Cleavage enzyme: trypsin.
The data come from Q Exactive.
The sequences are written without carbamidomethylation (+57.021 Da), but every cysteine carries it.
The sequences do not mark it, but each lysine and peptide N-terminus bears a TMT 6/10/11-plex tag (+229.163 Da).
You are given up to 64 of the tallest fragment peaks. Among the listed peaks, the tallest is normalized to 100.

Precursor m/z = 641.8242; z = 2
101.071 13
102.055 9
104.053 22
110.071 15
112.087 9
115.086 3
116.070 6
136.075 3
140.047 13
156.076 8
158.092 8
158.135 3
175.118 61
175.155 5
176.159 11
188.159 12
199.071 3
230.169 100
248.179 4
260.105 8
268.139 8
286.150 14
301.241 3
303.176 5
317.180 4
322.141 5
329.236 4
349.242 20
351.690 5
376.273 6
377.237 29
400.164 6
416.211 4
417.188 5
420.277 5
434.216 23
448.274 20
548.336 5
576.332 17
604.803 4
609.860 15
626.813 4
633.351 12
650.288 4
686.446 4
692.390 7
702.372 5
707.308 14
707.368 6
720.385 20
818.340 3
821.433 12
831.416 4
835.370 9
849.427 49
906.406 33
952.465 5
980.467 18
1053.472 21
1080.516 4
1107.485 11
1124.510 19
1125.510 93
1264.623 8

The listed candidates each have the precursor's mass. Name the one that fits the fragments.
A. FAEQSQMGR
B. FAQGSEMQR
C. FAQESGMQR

FAQGSEMQR, labeled B. Match counts for b and y ions: 5 for A, 14 for B and 11 for C.

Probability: 0.99
Labelled peaks: 175.12 is y1; 303.18 is y2; 434.22 is y3; 650.29 is y5; 707.31 is y6; 835.37 is y7; 906.41 is y8; 377.24 is b1; 448.27 is b2; 576.33 is b3; 633.35 is b4; 720.39 is b5; 849.43 is b6; 980.47 is b7; 158.09 is y1-NH3; 286.15 is y2-NH3; 417.19 is y3-NH3; 818.34 is y7-NH3; 702.37 is b5-H2O; 831.42 is b6-H2O; 349.24 is a1; 420.28 is a2; 548.34 is a3; 692.39 is a5; 821.43 is a6; 260.11 is int. MQ; 101.07 is immonium Q; 102.06 is immonium E; 104.05 is immonium M; 112.09 is immonium R-NH3; 230.17 is intact tag